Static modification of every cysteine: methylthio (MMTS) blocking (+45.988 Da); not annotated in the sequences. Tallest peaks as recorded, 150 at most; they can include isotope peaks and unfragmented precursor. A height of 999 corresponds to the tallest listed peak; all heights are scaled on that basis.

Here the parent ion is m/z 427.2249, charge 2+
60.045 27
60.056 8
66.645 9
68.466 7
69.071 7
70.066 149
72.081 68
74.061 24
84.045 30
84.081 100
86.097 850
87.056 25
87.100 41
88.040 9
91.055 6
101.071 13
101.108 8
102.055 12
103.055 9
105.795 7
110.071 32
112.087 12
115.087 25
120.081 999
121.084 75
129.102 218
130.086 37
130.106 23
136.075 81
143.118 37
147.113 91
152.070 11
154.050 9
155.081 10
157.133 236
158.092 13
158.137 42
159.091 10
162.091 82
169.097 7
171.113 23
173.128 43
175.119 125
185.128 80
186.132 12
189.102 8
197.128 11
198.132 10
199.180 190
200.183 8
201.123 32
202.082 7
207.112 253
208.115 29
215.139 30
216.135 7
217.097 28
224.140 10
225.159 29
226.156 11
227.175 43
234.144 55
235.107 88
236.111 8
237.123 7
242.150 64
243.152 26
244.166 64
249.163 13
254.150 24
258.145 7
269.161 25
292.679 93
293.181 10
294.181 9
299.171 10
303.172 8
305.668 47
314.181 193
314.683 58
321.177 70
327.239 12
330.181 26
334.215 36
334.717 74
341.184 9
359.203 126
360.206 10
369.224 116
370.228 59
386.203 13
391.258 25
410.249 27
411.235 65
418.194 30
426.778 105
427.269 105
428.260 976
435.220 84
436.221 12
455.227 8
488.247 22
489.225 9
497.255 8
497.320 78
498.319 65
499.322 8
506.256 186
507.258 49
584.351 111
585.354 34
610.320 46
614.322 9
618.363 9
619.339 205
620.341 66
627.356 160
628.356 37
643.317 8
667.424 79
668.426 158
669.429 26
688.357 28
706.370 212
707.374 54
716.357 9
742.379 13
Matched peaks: {"147.11": "y1 +K", "234.14": "y2 +S", "321.18": "y3 +S", "435.22": "y4 +N", "506.26": "y5 +A", "619.34": "y6 +L", "706.37": "y7 +S", "235.11": "b2 +FS", "129.10": "y1-H2O", "130.09": "y1-NH3", "216.14": "y2-H2O", "418.19": "y4-NH3", "488.25": "y5-H2O", "489.23": "y5-NH3", "688.36": "y7-H2O", "217.10": "b2-H2O", "330.18": "b3-H2O", "207.11": "a2", "173.13": "internal SL-CO", "201.12": "internal SL", "202.08": "internal NS", "299.17": "internal LAN", "386.20": "internal SLAN", "60.05": "Imm-S", "84.08": "Imm-K-NH3", "86.10": "Imm-L/I", "87.06": "Imm-N", "101.11": "Imm-K", "120.08": "Imm-F", "87.10": "Imm-L/I M+1", "121.08": "Imm-F M+1", "130.11": "y1-H2O M+1", "208.12": "a2 M+1", "236.11": "b2 M+1", "436.22": "y4 M+1", "507.26": "y5 M+1", "620.34": "y6 M+1", "707.37": "y7 M+1"}
ID: FSLANSSK (0.99)
Modified residues: none; Calculated mass: 852.4341 Da; Precursor mass error: +1.3 ppm; Backbone bonds with an ion: 7 of 7; Protein: UDP-N-acetylglucosamine pyrophosphorylase (QRI1, P43123); Precursor neutral mass: 852.435 Da
Probably mixed in: AIGIKPPR, charge 2, m/z 426.28; its peaks: y1 175.12, b2 185.13, b3 242.15, y3 369.22, y4 497.32, y6 667.42

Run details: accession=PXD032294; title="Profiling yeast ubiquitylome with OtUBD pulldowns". The sample under study is from Saccharomyces cerevisiae. Experimental condition: material: whole cell lysate, affinity pulldown eluate; medium: YPD; time: mid-exponential phase. Proteolytic enzyme: trypsin. The instrument was Q Exactive.